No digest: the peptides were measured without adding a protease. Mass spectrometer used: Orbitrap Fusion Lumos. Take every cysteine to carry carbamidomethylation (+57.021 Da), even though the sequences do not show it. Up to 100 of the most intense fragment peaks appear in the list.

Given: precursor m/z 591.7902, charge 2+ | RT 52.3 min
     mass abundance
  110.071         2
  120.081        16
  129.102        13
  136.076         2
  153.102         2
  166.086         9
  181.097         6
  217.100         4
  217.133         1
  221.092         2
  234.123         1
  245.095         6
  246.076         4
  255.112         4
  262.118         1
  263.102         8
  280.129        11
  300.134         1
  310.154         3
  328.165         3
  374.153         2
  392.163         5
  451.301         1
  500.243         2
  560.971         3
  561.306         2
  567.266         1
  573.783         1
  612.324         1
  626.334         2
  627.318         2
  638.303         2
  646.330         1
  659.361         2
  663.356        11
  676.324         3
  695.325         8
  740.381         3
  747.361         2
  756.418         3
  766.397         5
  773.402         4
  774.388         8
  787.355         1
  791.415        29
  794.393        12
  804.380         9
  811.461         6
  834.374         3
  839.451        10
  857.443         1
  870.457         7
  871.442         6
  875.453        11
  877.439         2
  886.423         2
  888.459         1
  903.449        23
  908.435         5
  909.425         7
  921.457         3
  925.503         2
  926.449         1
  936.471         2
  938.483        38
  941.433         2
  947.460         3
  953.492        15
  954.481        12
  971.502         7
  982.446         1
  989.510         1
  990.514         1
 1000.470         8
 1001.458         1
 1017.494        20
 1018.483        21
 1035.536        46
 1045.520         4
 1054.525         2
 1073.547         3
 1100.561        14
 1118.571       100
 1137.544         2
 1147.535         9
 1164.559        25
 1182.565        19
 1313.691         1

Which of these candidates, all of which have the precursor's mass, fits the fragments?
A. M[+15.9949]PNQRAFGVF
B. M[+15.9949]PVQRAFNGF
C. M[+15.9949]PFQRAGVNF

C, namely M[+15.9949]PFQRAGVNF. The matched b and y ions number 5 for A, 5 for B and 13 for C.

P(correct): 99%
Peak labels: 120.081 immonium F, 166.086 y1, 181.097 b2-CH4SO, 217.100 a2, 245.095 b2, 262.118 y2-H2O, 263.102 y2-NH3, 280.129 y2, 328.165 b3-CH4SO, 374.153 b3-H2O, 392.163 b3, 500.243 b9-H2O 2+, 612.324 b5-CH4SO, 646.330 y6-NH3, 663.356 y6, 676.324 b5, 740.381 b7-CH4SO, 747.361 b6, 774.388 y7-NH3, 787.355 b7-NH3, 791.415 y7, 804.380 b7, 839.451 b8-CH4SO, 875.453 a8, 886.423 b8-NH3, 903.449 b8, 921.457 y8-NH3, 938.483 y8, 953.492 b9-CH4SO, 1000.470 b9-NH3, 1017.494 b9, 1035.536 y9, 1182.565 parent